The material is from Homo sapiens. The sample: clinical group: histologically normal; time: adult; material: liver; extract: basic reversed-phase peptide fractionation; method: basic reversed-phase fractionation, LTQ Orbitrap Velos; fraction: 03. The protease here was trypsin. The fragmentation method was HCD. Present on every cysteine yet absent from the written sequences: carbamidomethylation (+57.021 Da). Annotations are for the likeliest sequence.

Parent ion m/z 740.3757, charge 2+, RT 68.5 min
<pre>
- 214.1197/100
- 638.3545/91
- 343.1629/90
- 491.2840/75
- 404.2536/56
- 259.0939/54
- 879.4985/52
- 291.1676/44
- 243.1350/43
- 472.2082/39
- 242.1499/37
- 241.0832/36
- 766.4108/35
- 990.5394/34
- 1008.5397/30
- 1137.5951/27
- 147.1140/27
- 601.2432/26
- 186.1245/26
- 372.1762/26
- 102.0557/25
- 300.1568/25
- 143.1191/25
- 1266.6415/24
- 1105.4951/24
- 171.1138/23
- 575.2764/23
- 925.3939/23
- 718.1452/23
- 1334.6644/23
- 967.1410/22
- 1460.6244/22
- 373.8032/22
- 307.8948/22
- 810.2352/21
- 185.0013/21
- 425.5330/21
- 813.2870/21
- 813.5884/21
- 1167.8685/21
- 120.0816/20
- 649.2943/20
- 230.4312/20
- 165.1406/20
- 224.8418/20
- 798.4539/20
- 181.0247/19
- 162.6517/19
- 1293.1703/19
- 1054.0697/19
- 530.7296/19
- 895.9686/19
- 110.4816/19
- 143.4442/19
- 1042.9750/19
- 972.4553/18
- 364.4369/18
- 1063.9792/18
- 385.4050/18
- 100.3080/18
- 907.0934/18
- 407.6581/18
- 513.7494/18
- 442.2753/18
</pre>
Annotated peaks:
* 147.1140 = y_1
* 291.1676 = y_3
* 404.2536 = y_4
* 491.2840 = y_5
* 638.3545 = y_6
* 766.4108 = y_7
* 879.4985 = y_8
* 1008.5397 = y_9
* 1137.5951 = y_10
* 1266.6415 = y_11
* 214.1197 = b_2
* 343.1629 = b_3
* 472.2082 = b_4
* 601.2432 = b_5
* 990.5394 = y_9-H2O
* 186.1245 = a_2
* 143.1191 = internal LG-CO
* 171.1138 = internal LG
* 241.0832 = internal EE-H2O
* 242.1499 = internal LQ
* 243.1350 = internal LE
* 259.0939 = internal EE
* 372.1762 = internal LEE
* 102.0557 = imm. E
* 120.0816 = imm. F
Possible peptides: {"(carb)-GLEEELQFSLGSK": "99%"}
Elemental formula: C64H102N16O24
Explained intensity: 58%
Backbone bonds with an ion: 10 of 12
Stretches of unproven order: G1-L2, G11-S12